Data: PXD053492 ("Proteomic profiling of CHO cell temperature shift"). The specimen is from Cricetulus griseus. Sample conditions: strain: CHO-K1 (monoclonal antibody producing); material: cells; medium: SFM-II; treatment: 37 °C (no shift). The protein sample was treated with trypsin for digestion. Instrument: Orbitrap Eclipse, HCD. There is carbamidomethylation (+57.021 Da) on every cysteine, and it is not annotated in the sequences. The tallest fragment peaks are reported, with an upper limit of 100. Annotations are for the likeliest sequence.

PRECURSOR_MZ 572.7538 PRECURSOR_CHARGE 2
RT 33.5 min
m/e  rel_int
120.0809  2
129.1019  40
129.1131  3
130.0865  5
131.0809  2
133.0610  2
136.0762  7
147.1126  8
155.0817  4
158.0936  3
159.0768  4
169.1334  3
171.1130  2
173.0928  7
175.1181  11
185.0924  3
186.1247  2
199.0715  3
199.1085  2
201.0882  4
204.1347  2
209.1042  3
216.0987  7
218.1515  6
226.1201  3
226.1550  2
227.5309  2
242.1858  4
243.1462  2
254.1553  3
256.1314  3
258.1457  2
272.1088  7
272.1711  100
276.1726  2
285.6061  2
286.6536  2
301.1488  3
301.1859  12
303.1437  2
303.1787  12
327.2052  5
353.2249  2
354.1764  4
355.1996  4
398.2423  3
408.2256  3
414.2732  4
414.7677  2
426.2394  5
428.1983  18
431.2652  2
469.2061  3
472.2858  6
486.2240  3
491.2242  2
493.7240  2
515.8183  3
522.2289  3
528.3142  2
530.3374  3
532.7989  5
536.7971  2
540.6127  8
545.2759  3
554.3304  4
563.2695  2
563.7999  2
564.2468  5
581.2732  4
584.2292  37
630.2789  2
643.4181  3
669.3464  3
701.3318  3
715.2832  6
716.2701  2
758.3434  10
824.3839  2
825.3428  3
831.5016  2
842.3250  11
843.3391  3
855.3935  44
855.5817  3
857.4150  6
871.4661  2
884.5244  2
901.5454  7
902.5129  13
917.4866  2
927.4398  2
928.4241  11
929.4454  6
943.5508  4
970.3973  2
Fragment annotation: 175.1181 (y1); 272.1711 (y2); 630.2789 (y5); 701.3318 (y6); 758.3434 (y7); 855.3935 (y8); 428.1983 (y8²⁺); 493.7240 (y9²⁺); 159.0768 (b2); 970.3973 (b10); 158.0936 (y1-NH3); 272.1088 (b3-H2O); 131.0809 (a2); 564.2468 (prec-NH3²⁺); 226.1201 (int PGA); 354.1764 (int PGAQ); 469.2061 (int PGAQD); 584.2292 (int PGAQDD); 129.1131 (imm R)
Peptide matches:
* ASMPGAQDDPR	99%
PTMs: none
Elemental formula: C45H73N15O18S
Monoisotopic mass: 1143.4979 Da
Precursor error: -4.2 ppm
Intensity explained: 44%
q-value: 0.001